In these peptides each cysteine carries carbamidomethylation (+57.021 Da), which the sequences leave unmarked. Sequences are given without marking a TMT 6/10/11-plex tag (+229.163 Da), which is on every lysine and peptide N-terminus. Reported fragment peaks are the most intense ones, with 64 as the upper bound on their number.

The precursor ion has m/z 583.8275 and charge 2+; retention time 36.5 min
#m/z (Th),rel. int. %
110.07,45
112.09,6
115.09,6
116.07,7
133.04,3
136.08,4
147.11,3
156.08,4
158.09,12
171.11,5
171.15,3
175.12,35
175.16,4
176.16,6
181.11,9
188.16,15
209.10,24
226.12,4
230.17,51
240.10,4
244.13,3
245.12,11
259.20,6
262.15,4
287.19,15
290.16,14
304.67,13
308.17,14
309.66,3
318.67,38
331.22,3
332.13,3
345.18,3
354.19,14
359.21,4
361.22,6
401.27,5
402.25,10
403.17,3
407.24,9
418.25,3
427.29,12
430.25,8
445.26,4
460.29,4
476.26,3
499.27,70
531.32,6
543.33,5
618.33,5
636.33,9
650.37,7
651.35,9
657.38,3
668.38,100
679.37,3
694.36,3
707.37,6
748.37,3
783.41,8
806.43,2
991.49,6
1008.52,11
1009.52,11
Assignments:
- 175.12: y1 +R
- 262.15: y2 +S
- 361.22: y3 +V
- 460.29: y4 +V
- 531.32: y5 +A
- 668.38: y6 +H
- 783.41: y7 +N[Deamidated]
- 287.19: b1 +G
- 499.27: b3 +PN[Deamidated]
- 636.33: b4 +H
- 318.67: b4++
- 707.37: b5 +A
- 354.19: b5++
- 806.43: b6 +V
- 158.09: y1-NH3
- 245.12: y2-NH3
- 650.37: y6-H2O
- 651.35: y6-NH3
- 309.66: b4-H2O++
- 345.18: b5-H2O++
- 259.20: a1
- 679.37: a5
- 171.11: internal AV
- 181.11: internal HA-CO
- 209.10: internal HA
- 308.17: internal HAV
- 407.24: internal HAVV
- 110.07: imm H
- 112.09: imm R-NH3
- 230.17: tag ion
Proposed sequence: GPN[Deamidated]HAVVSR 99%
Elemental formula: C47[13C]4H84N15[15N]O15
Precursor error: -0.2 ppm
Intensity explained: 73%
Cleavages seen: 8 of 8
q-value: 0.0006
Neutral mass: 1165.640 Da
Order not shown by the fragments: none

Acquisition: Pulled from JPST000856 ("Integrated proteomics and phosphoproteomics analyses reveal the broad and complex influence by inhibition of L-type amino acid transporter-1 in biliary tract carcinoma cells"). The sample was prepared from Homo sapiens. Recorded for this sample: strain: KKU-100; material: biliary tract cancer cells; extract: whole proteome. The sample was digested using trypsin. These spectra were measured on Q Exactive.